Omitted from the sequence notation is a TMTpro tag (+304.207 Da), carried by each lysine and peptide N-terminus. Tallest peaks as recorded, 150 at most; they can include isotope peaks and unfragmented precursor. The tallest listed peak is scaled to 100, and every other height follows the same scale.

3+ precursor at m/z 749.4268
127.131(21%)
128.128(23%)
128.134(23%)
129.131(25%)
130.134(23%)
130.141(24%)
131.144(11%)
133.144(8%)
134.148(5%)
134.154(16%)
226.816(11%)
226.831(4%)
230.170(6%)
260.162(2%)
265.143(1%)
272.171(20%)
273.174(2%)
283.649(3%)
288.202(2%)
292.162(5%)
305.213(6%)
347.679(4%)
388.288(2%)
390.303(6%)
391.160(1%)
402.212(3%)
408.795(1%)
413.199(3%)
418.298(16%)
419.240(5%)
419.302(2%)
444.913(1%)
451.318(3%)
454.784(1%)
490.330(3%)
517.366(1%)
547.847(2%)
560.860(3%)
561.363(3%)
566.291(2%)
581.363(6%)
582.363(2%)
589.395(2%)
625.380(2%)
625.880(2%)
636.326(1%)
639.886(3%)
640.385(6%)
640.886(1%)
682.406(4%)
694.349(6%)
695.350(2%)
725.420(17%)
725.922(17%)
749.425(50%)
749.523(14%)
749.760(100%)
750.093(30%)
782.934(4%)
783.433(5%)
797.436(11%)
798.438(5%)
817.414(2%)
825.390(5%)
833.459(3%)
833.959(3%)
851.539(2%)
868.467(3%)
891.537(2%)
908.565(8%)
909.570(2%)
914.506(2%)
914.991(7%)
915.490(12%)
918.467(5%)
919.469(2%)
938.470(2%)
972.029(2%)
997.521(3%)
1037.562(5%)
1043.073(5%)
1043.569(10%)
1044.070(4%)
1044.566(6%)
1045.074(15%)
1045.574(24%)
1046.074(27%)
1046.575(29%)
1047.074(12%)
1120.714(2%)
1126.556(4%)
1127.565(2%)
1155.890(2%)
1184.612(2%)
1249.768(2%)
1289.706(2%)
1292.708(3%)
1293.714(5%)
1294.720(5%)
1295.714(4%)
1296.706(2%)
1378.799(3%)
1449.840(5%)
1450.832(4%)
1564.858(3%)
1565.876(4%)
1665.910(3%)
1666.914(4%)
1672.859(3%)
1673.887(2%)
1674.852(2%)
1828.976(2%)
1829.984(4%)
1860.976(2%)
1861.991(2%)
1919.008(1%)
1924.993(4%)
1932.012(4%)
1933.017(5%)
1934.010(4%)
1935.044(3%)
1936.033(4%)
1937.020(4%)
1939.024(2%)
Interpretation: IYTN[Deamidated]AEELVGKPFR - 99%
Mods: deamidation on N4; Formula: C91[13C]14H166N20[15N]4O29; Share of listed intensity explained: 63%; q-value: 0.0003
What each peak is: 749.760 is parent^3 M+1, 749.425 is parent^3, 750.093 is parent^3 M+2, 129.131 is reporter, 130.141 is reporter, 128.134 is reporter, 130.134 is reporter, 128.128 is reporter, 127.131 is reporter, 725.420 is y10^2, 725.922 is y10^2 M+1, 134.154 is reporter, 418.298 is b1, 915.490 is y13^2 M+1, 131.144 is reporter, 797.436 is b4, 133.144 is reporter, 908.565 is y5, 914.991 is y13^2, 390.303 is a1, 581.363 is b2, 305.213 is cleaved tag, 1449.840 is y10, 783.433 is y11^2 M+1, 134.148 is reporter, 798.438 is b4 M+1, 419.240 is y3, 782.934 is y11^2, 1666.914 is y12 M+1, 1829.984 is y13 M+1, 1450.832 is y10 M+1, 682.406 is b3, 1126.556 is b7, 402.212 is y3-NH3, 561.363 is y7^2 M+1, 868.467 is b5, 1564.858 is y11, 560.860 is y7^2, 997.521 is b6, 1665.910 is y12, 833.459 is y12^2, 833.959 is y12^2 M+1, 1378.799 is y9, 891.537 is y5-NH3, 909.570 is y5 M+1, 625.880 is y8^2 M+1, 625.380 is y8^2, 1828.976 is y13, 582.363 is b2 M+1, 419.302 is b1 M+1, 589.395 is int VGK, 851.539 is y4, 1120.714 is y7, 1249.768 is y8, 1127.565 is b7 M+1, 454.784 is y5^2

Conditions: The digesting enzyme was trypsin. Note that the instrument was Orbitrap Fusion Lumos.